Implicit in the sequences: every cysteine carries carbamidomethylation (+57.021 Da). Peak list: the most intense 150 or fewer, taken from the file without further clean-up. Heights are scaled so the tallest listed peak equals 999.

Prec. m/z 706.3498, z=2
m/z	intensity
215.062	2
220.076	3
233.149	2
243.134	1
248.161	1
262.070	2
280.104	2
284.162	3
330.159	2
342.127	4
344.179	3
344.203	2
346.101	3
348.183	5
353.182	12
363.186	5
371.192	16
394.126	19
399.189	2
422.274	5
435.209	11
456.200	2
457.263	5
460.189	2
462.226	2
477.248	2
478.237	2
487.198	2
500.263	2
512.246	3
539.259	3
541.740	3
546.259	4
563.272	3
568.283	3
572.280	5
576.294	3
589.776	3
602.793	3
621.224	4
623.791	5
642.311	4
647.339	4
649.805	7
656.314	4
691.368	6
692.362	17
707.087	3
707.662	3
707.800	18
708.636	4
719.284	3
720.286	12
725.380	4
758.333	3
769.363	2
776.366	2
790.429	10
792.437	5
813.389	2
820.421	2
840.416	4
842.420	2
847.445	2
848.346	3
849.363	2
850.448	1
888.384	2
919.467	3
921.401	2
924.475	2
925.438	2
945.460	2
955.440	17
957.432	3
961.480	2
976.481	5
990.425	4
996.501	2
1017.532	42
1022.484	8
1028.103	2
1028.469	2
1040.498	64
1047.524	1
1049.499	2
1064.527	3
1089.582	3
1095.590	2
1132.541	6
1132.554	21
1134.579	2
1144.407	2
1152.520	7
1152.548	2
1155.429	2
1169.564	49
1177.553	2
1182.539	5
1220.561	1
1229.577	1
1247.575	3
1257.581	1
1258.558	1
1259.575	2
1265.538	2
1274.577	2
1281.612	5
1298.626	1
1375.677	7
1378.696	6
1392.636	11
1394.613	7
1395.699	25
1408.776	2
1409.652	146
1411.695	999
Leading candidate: LEK[+86.0368]DDSTDFKK (35%)
Measured neutral mass: 1410.685 Da
Explained peaks: [(243.134, "b2"), (422.274, "y3"), (457.263, "b3"), (487.198, "b8-NH3 2+"), (649.805, "y10 2+"), (725.380, "y6"), (840.416, "y7"), (955.440, "y8"), (990.425, "b8"), (1152.548, "y9-NH3"), (1169.564, "y9"), (1247.575, "b10-H2O"), (1298.626, "y10"), (1411.695, "precursor")]

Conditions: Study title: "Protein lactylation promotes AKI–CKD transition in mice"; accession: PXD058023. Species of origin: Mus musculus. Digested with trypsin. The data come from timsTOF Pro. Processing: isotope clusters collapsed and converted to charge 1; other peaks left as measured.